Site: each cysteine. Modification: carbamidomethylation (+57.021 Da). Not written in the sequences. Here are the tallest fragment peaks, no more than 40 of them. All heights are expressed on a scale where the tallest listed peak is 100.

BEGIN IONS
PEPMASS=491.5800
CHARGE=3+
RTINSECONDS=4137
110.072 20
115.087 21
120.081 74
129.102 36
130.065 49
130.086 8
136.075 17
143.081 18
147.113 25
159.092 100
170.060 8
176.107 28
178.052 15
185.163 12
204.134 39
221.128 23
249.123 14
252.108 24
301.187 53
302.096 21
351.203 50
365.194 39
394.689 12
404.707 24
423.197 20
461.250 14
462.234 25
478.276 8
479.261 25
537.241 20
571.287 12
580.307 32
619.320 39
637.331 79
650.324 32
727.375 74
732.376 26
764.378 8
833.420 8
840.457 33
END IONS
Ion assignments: y1+ +K (147.113) | y2+ +G (204.134) | y3+ +F (351.203) | y3++ (176.107) | y4+ +Q (479.261) | y5+ +T (580.307) | y6+ +G (637.331) | b3+ +INH (365.194) | b4+ +L (478.276) | b6+ +GD (650.324) | y1-H2O+ (129.102) | y1-NH3+ (130.086) | y4-NH3+ (462.234) | y6-H2O+ (619.320) | b4-NH3+ (461.250) | internal-NH (252.108) | internal-HLGD (423.197) | H immonium (110.072) | F immonium (120.081) | W immonium (159.092)
ID: INHLGDWGTQFGK, very strong
Mods: none
Elemental formula: C67H97N19O19
Intensity explained: 61%
Backbone bonds with an ion: 9 of 12
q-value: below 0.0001
Measured neutral mass: 1471.718 Da
Stretches of unproven order: I1-H3, G5-D6

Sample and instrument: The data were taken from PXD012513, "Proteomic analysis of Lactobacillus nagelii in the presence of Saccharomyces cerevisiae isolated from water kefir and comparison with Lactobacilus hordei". Sample details: organism: Liquorilactobacillus hordei; strain: TMW 1.1822; material: whole culture cells; treatment: none (single culture); time: 10 hour; medium: water kefir medium. Protease: trypsin. For these measurements the instrument was Q Exactive HF and fragmentation was done by HCD.